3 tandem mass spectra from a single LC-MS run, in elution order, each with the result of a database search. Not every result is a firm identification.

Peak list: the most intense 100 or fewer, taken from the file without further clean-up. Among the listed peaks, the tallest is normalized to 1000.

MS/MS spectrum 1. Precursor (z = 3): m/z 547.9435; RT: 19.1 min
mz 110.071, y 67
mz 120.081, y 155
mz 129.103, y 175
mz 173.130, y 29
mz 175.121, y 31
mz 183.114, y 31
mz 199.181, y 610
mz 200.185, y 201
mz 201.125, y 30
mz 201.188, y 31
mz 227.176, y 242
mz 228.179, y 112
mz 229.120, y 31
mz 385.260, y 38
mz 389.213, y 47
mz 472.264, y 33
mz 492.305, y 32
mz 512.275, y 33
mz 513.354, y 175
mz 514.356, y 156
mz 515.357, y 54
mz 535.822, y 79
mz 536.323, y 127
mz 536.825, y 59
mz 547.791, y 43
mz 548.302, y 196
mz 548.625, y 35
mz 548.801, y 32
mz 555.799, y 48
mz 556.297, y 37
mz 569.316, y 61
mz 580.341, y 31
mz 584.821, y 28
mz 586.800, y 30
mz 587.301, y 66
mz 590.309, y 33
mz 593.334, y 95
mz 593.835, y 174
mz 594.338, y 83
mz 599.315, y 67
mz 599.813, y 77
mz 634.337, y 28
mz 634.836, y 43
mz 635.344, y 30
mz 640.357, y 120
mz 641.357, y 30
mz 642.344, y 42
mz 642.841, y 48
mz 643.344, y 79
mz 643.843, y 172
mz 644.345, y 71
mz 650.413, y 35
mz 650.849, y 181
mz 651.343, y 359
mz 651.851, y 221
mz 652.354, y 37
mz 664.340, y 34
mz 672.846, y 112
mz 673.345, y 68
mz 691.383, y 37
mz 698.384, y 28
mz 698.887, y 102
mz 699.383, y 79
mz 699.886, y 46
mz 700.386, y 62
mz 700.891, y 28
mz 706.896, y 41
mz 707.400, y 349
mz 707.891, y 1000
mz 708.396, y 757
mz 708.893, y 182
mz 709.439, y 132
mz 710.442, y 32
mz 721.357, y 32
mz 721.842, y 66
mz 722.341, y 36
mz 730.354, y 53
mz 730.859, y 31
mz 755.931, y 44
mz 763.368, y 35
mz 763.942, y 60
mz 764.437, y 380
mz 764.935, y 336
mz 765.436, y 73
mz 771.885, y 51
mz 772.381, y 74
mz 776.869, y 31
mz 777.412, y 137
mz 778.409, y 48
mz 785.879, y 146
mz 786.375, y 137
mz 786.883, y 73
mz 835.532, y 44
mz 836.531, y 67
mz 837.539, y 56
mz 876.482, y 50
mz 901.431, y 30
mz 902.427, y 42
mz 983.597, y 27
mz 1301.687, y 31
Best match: VTD[-18.0106]FSSFVHAHREK
Certainty: likely
Not ruled out: VTDFS[-18.0106]SFVHAHREK, unlikely; VT[-18.0106]DFSSFVHAHREK, unlikely
Annotated peaks (top candidate): imm H 110.071 | imm F 120.081 | y_1-H2O 129.103 | a_2 173.130 | b_2-H2O 183.114 | b_2 201.125 | y_6 2+ 389.213 | y_8 2+ 512.275 | y_9 2+ 555.799 | y_9 2+ isotope 556.297 | y_4 569.316 | y_10-H2O 2+ 590.309 | y_10 2+ 599.315 | y_10 2+ isotope 599.813 | y_5 640.357 | y_5 isotope 641.357 | y_11-NH3 2+ 664.340 | y_11 2+ 672.846 | y_11 2+ isotope 673.345 | y_12 2+ 721.357 | y_13-NH3 2+ 763.368 | y_13 2+ 771.885 | y_13 2+ isotope 772.381 | y_6 777.412 | y_6 isotope 778.409 | y_7 876.482

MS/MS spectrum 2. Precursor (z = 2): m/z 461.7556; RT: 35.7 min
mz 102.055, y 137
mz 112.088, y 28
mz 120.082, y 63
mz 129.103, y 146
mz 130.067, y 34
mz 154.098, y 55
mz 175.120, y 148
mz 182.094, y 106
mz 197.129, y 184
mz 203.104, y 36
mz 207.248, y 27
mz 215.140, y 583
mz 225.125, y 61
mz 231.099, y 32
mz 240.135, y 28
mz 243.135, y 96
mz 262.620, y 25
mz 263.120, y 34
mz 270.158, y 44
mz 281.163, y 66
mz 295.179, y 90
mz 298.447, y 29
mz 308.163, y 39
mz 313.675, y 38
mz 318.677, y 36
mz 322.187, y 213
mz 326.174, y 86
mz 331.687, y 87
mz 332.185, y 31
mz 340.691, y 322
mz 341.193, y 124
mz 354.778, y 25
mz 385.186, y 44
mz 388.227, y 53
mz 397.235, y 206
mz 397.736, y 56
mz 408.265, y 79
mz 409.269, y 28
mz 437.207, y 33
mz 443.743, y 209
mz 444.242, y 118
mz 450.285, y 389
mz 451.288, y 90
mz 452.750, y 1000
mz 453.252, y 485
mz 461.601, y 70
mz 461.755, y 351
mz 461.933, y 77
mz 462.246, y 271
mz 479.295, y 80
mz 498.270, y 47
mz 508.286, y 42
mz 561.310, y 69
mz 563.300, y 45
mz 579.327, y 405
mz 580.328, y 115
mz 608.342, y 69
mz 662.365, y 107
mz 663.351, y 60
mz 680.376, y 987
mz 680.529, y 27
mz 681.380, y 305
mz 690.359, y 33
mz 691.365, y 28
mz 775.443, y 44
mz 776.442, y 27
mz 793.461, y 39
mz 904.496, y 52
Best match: ELTEKFR
Certainty: confident
Mods: none
Calculated mass: 921.4920 Da
Order not shown by the fragments: none
Annotated peaks: a_1 102.055 | imm R-NH3 112.088 | imm F 120.082 | y_1 175.120 | TE-CO internal 203.104 | a_2 215.140 | b_2-H2O 225.125 | TE internal 231.099 | b_2 243.135 | y_4-H2O 2+ 281.163 | y_2 322.187 | b_3-H2O 326.174 | y_5-H2O 2+ 331.687 | y_5-H2O 2+ isotope 332.185 | y_5 2+ 340.691 | y_5 2+ isotope 341.193 | y_6-H2O 2+ 388.227 | y_6 2+ 397.235 | y_6 2+ isotope 397.736 | y_3 450.285 | y_3 isotope 451.288 | precursor-H2O 2+ 452.750 | precursor-H2O 2+ isotope 453.252 | precursor 2+ 461.755 | y_4 579.327 | y_4 isotope 580.328 | y_5-H2O 662.365 | y_5-NH3 663.351 | y_5 680.376 | y_5 isotope 681.380 | y_6-H2O 775.443 | y_6-H2O isotope 776.442 | y_6 793.461

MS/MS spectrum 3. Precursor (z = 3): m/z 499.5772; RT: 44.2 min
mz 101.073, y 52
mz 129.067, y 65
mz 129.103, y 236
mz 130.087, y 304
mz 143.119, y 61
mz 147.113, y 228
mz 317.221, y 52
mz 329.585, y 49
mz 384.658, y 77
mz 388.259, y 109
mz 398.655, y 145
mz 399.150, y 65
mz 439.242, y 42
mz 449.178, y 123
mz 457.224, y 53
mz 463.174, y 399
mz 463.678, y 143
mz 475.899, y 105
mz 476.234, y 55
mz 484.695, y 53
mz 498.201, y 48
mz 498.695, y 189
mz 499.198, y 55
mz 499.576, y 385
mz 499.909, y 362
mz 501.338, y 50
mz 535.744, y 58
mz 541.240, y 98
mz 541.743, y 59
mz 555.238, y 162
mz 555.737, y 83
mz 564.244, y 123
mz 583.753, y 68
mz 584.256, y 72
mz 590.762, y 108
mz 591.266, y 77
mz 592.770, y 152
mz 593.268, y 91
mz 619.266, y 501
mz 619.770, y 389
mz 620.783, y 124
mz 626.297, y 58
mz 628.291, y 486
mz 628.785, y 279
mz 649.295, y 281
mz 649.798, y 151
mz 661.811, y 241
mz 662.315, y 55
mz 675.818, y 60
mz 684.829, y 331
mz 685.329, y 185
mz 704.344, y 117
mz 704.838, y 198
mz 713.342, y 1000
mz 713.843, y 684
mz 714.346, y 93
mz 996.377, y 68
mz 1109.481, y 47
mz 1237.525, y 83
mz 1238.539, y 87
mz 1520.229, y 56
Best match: AGLANMAEEALAGLK with a calcium ion in place of two protons (+37.947 Da) (unlocalised)
Certainty: probable
Annotated peaks: a_2 101.073 | b_2 129.067 | y_1-H2O 129.103 | y_1-NH3 130.087 | y_1 147.113 | y_3 317.221 | y_4 388.259 | y_14 3+ 475.899 | y_14 3+ isotope 476.234 | precursor 3+ 499.576 | precursor 3+ isotope 499.909 | y_5 501.338 | y_10 2+ 535.744 | b_6-NH3 541.240 | y_11-H2O 2+ 583.753 | y_11-NH3 2+ 584.256 | y_11 2+ 592.770 | y_11 2+ isotope 593.268 | y_12 2+ 628.291 | y_13-H2O 2+ 675.818 | y_13 2+ 684.829 | y_13 2+ isotope 685.329 | y_14-H2O 2+ 704.344 | y_14-NH3 2+ 704.838 | y_14 2+ 713.342 | y_14 2+ isotope 713.843 | y_14 2+ 2nd isotope 714.346 | b_10 996.377 | b_11 1109.481 | b_13 1237.525 | y_12-NH3 1238.539

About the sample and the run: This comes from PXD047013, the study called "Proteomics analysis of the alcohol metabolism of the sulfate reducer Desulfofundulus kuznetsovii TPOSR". Source species: Desulfofundulus sp. TPOSR. The sample: strain: TPOSR (DSM 110707); genome: GCF_011393055.1; material: cells; treatment: lactate (20 mM) as electron donor; time: mid-exponential phase. The proteins were cleaved with trypsin. The fragmentation method was HCD, and the measurements were made on Orbitrap Exploris 480.